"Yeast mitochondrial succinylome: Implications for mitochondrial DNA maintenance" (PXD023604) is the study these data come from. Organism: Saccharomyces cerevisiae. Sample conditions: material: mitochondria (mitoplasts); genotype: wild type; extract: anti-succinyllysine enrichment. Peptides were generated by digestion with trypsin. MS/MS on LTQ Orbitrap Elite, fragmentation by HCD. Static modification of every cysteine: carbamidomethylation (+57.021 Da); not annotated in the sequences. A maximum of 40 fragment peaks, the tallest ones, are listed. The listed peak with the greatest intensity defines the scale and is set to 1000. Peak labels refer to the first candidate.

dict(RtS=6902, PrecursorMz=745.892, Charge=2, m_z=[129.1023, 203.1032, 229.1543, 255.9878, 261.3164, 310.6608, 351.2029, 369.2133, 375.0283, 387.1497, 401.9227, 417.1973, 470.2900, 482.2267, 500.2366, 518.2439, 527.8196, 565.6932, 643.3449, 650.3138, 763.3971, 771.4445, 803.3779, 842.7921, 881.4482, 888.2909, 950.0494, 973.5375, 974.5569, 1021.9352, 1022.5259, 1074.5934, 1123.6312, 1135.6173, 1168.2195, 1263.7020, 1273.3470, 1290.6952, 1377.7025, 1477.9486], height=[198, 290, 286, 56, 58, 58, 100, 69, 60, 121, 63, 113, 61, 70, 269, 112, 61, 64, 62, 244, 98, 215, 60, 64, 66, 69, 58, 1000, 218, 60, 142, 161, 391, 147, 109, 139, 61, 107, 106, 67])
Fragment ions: y2 +PS 203.1032, y6 650.3138, y7 +I 763.3971, y9 +PL 973.5375, y10 +T 1074.5934, y13 +SDT 1377.7025, b4 417.1973, b5 +T 518.2439, b5-H2O 500.2366, internal-PLIGDF 643.3449
Shortlist: {"ISDTTPLIGDFKPS": "fairly confident"}
Chemical formula: C67H107N15O23
Theoretical neutral mass: 1489.7664 Da
Bonds covered: 6 of 13
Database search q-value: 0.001
Protein match: Dihydroxy-acid dehydratase, mitochondrial (ILV3, P39522)
Residues: 323-336
Residues the ladder does not order: S2-T4, P6-L7, G9-K12, P13-S14